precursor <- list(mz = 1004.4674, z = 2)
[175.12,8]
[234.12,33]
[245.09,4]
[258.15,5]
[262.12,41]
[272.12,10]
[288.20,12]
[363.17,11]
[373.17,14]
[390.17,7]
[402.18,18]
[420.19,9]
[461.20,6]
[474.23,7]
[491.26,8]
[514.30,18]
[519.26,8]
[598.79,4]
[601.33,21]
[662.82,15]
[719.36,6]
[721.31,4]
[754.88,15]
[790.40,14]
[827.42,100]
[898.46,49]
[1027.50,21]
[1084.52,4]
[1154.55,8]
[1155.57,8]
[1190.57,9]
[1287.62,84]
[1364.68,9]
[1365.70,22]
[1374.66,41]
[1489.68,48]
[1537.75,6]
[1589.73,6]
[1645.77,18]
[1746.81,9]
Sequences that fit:
* NFTGVDSPYEAPESPELR: high
Mods: none; Precursor mass error: -0.9 ppm; Bonds covered: 14 of 17; From protein: Multifunctional fusion protein (cysC, A0A0H3C9Q7); Taxon: Caulobacter vibrioides; Residues the ladder does not order: N1-F2, P12-E13, P15-E16
Matched peaks:
175.12: y(1)
234.12: a(2)
245.09: b(2)-NH3
258.15: internal TGV
262.12: b(2)
272.12: internal GVD
288.20: y(2)
363.17: b(3)
373.17: internal TGVD
390.17: internal PYE
402.18: b(4)-H2O
420.19: b(4)
461.20: internal PYEA
491.26: a(5)
514.30: y(4)
519.26: b(5)
601.33: y(5)
721.31: b(7)
827.42: y(7)
898.46: y(8)
1027.50: y(9)
1190.57: y(10)
1287.62: y(11)
1374.66: y(12)
1489.68: y(13)
1645.77: y(15)
1746.81: y(16)

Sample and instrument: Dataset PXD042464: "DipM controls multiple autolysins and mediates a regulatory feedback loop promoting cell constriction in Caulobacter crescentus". Sample from Caulobacter vibrioides. Recorded for this sample: strain: NA1000 derivative; material: cells; extract: anti-FLAG co-immunoprecipitation after formaldehyde crosslinking. Proteolytic enzyme: trypsin. The instrument was Q Exactive Plus, and the fragmentation method was HCD.